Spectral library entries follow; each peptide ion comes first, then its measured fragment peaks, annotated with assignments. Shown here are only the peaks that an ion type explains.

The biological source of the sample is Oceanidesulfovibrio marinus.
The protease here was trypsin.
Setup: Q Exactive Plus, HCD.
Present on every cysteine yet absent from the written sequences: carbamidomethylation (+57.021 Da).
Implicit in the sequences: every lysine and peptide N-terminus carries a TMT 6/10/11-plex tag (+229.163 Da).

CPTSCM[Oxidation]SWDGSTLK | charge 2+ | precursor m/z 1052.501
[230.17,11] = cleaved tag; [362.21,6] = a1; [376.27,12] = y1; [390.20,24] = b1; [489.36,3] = y2; [588.30,2] = b3; [590.41,3] = y3; [675.33,2] = b4
[734.46,18] = y5; [807.37,1] = a5; [825.90,2] = y13-64^2; [835.36,1] = b5; [849.49,3] = y6; [857.90,4] = y13^2; [1020.50,100] = p-64^2; [1035.57,2] = y7
[1043.49,3] = p-18^2; [1122.60,2] = y8; [1205.63,1] = y9-64; [1306.54,6] = b9-64; [1370.54,4] = b9; [1650.80,4] = y13-64; [1714.79,3] = y13
Confidence in the match: very strong, 99%

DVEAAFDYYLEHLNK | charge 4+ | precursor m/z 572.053
[102.06,5] = imm. E; [110.07,9] = imm. H; [120.08,100] = imm. F; [136.08,43] = imm. Y; [173.09,2] = internal-EA-28; [191.12,8] = internal-AF-28; [201.09,4] = internal-EA; [215.14,2] = internal-LE-28
[219.11,3] = internal-AF; [223.15,2] = internal-HL-28; [230.17,9] = cleaved tag; [235.11,6] = internal-FD-28; [243.13,9] = internal-LE; [249.10,3] = internal-EH-18; [249.16,3] = internal-YL-28; [251.10,9] = internal-DY-28
[251.15,3] = internal-HL; [263.10,15] = internal-FD; [267.11,4] = internal-EH; [277.15,2] = internal-YL; [279.10,6] = internal-DY; [299.14,6] = internal-YY-28; [327.13,5] = internal-YY; [334.14,4] = internal-AFD
[345.20,6] = b1; [370.73,28] = y4^2; [376.27,19] = y1; [380.19,6] = internal-LEH; [406.20,1] = internal-YLE; [416.27,2] = a2; [426.17,3] = internal-FDY; [435.25,8] = y5^2
[442.16,8] = internal-DYY; [444.26,12] = b2; [473.29,2] = y2-17; [490.32,33] = y2; [491.80,18] = y6^2; [545.31,3] = a3; [555.24,2] = internal-DYYL; [603.40,28] = y3
[616.35,5] = a4; [644.34,61] = b4; [654.86,22] = y8^2; [687.39,6] = a5; [703.37,2] = y9-18^2; [703.86,4] = y9-17^2; [712.37,26] = y9^2; [715.38,53] = b5
[740.46,17] = y4; [776.90,2] = y10-18^2; [785.91,10] = y10^2; [851.49,1] = y5-18; [862.45,2] = b6; [869.50,9] = y5; [977.48,9] = b7; [982.58,4] = y6
Confidence in the match: very strong, 99%

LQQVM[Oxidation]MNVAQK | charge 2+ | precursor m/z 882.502
[230.17,19] = cleaved tag; [315.26,4] = a1; [343.25,10] = b1; [376.27,9] = y1; [471.31,6] = b2; [504.33,4] = y2; [571.38,1] = a3; [575.37,5] = y3
[599.37,5] = b3; [670.44,5] = a4; [674.44,2] = y4; [698.43,7] = b4; [781.48,2] = b5-64; [788.48,2] = y5; [850.50,100] = p-64^2; [873.50,4] = p-18^2
[919.52,2] = y6; [1002.56,3] = y7-64; [1026.56,1] = b7-64; [1066.56,2] = y7; [1101.63,2] = y8-64; [1125.63,2] = b8-64; [1189.63,2] = b8; [1196.66,1] = b9-64
[1229.69,1] = y9-64; [1260.66,1] = b9; [1357.74,2] = y10-64
Confidence in the match: very strong, 98%

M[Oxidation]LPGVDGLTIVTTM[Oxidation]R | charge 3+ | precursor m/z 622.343
[104.05,7] = imm. M; [175.12,50] = y1; [230.17,100] = cleaved tag; [359.20,12] = y3-64; [377.21,18] = b1; [423.20,18] = y3; [426.29,12] = b2-64; [460.25,41] = y4-64
[490.29,74] = b2; [524.25,51] = y4; [559.32,85] = y5-64; [580.36,9] = b4-64; [644.36,51] = b4; [672.40,36] = y6-64; [736.40,29] = y6; [743.43,32] = b5
[773.45,45] = y7-64; [794.46,8] = b6-64; [837.45,33] = y7; [851.48,13] = b7-64; [858.46,17] = b6; [915.48,65] = b7; [1028.57,13] = b8; [1111.60,18] = b9-18
Confidence in the match: very strong, 99%